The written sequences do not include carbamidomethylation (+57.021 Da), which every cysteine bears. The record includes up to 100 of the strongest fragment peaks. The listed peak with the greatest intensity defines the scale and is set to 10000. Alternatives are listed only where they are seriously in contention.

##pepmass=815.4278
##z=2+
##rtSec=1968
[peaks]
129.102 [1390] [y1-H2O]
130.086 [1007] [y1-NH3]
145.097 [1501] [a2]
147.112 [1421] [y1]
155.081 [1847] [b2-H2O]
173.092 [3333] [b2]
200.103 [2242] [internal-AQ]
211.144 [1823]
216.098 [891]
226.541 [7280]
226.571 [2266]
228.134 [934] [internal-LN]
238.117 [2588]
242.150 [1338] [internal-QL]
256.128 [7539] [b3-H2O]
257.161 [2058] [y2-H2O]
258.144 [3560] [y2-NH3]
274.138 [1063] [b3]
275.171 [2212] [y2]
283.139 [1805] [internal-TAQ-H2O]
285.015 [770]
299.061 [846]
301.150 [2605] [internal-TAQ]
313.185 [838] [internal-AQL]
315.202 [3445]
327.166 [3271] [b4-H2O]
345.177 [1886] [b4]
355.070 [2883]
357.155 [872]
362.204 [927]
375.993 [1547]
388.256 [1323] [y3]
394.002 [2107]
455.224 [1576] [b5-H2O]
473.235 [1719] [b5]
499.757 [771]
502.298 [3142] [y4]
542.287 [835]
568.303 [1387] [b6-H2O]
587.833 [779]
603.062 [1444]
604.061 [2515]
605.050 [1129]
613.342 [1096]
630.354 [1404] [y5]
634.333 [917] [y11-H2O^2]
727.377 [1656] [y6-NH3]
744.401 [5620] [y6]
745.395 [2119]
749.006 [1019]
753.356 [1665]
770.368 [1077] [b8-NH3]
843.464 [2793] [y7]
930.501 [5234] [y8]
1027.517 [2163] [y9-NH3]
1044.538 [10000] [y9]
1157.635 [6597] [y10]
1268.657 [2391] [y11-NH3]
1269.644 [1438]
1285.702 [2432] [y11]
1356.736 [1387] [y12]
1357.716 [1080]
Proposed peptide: ATTAQLNSVNQNIQK, probability 0.99
Modified residues: none; Chemical formula: C67H116N22O25; Calculated mass: 1628.8482 Da; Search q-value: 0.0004; Protein: SLH domain-containing protein (CBS1_02230, A0ABX5QR12); Organism: Fervidobacterium changbaicum; Observed mass: 1628.841 Da; Residues the ladder does not order: A1-T2

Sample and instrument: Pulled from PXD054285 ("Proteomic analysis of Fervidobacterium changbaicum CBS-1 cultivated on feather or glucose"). The sample was obtained from Fervidobacterium changbaicum. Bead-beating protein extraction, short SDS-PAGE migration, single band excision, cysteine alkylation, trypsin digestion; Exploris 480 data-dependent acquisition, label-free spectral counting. Conditions of this sample: strain: CBS-1; genome: CP026721. The proteins underwent trypsin digestion. Instrument used: Orbitrap Exploris 480.